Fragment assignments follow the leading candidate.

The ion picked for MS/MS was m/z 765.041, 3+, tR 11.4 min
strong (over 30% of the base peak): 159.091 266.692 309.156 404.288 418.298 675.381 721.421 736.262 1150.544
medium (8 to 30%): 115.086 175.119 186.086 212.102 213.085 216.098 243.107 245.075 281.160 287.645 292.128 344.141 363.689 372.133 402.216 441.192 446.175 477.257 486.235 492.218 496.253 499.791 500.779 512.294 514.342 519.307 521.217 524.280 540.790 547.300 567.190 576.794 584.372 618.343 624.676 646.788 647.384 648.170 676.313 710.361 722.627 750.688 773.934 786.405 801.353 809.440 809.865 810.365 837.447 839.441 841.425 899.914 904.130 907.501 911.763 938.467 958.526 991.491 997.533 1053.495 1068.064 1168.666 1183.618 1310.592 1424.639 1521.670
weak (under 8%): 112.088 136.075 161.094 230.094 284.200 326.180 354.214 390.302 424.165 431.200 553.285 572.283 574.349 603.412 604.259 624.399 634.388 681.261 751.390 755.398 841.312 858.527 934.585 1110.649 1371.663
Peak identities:
418.298: b1
675.381: b3
1150.544: y9
309.156: internal PPN
647.384: a3
810.365: y13^2 iso1
344.141: internal DEV
547.300: y4
809.865: y13^2
801.353: y13-NH3^2
1310.592: y10
372.133: internal PNC[+57.0215]
710.361: y5
1521.670: y12
1424.639: y11
809.440: y6
402.216: y3-NH3
938.467: y7
1053.495: y8
646.788: y10-H2O^2
175.119: y1
390.302: a1
136.075: imm Y
604.259: internal PDEVY
681.261: internal PPNC[+57.0215]PD
Candidates:
  [+304.2071]-LPC[+57.0215]PPNC[+57.0215]PDEVYQLMR 99%
Share of listed intensity explained: 34%; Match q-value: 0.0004

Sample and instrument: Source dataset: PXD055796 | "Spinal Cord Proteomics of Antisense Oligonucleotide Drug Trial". Species: Homo sapiens. Conditions of this sample: run type: fraction series; material: spinal cord tissue; extract: high-pH reversed-phase peptide fraction; fraction: 86. Digestion was done with trypsin. Instrument: Orbitrap Astral; fragmentation: HCD.